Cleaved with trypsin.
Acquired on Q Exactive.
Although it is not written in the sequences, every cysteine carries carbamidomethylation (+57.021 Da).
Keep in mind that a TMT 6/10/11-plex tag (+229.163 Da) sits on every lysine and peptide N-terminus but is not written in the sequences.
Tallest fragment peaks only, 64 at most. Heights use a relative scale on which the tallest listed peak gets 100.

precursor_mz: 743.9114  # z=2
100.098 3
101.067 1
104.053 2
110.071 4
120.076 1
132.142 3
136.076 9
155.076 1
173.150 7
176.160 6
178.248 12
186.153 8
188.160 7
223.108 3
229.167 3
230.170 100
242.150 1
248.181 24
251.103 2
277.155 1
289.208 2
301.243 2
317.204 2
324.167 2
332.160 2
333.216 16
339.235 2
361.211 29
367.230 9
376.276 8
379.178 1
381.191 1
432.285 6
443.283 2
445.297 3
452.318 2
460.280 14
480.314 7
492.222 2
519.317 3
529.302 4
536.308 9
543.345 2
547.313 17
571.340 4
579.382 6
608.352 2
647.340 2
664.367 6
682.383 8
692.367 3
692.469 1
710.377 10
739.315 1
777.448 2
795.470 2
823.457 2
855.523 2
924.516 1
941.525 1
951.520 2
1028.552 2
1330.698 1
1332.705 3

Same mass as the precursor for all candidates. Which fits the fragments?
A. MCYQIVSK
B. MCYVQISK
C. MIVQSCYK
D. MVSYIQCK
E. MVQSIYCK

D - MVSYIQCK. b and y ions with a match: 2 for A, 2 for B, 2 for C, 10 for D and 5 for E.

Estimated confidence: confident
Peak annotations: 104.053: imm. M; 136.076: imm. Y; 230.170: whole tag; 333.216: a(1); 361.211: b(1); 376.276: y(1); 432.285: a(2); 460.280: b(2); 519.317: a(3); 529.302: b(3)-H2O; 536.308: y(2); 547.313: b(3); 647.340: y(3)-NH3; 664.367: y(3); 682.383: a(4); 692.367: b(4)-H2O; 710.377: b(4); 777.448: y(4); 795.470: a(5); 823.457: b(5); 951.520: b(6)